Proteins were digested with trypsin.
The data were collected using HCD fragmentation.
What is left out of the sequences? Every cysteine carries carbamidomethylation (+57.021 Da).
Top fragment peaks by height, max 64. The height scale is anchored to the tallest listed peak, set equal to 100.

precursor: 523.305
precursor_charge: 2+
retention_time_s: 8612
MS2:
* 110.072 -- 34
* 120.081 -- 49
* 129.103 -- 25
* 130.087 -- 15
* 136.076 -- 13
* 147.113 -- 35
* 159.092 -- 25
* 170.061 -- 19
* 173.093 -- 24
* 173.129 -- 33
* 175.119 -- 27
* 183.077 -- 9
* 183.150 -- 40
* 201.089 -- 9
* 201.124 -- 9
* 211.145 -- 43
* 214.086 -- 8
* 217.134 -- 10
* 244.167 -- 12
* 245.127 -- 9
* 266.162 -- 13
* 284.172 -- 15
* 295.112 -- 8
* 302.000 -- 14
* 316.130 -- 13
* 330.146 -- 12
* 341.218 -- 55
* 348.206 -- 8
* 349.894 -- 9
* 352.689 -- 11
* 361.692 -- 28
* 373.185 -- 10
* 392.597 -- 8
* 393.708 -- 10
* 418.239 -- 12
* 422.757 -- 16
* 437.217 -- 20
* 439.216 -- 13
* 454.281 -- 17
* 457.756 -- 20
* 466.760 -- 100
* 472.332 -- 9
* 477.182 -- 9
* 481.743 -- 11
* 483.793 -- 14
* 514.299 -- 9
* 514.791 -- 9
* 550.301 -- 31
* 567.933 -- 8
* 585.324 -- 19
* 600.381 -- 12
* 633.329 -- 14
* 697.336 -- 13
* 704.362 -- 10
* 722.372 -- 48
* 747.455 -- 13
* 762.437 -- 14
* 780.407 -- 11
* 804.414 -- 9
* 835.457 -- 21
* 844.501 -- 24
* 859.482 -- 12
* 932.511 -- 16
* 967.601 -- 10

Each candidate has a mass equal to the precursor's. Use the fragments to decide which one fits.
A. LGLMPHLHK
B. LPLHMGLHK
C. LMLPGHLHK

Best fit: B
Looking at matched b and y ions, we get 5 for A, 12 for B and 5 for C.

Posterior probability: 99%
Assigned peaks: 110.07 is H immonium, 129.10 is y1-H2O, 130.09 is y1-NH3, 147.11 is y1, 183.15 is a2, 211.15 is b2, 266.16 is y2-H2O, 284.17 is y2, 348.21 is internal-PLH, 361.69 is y6²⁺, 418.24 is y7²⁺, 439.22 is internal-LHMG, 454.28 is y4, 466.76 is y8²⁺, 514.30 is parent-H2O²⁺, 514.79 is parent-NH3²⁺, 585.32 is y5, 722.37 is y6, 762.44 is b7, 835.46 is y7, 932.51 is y8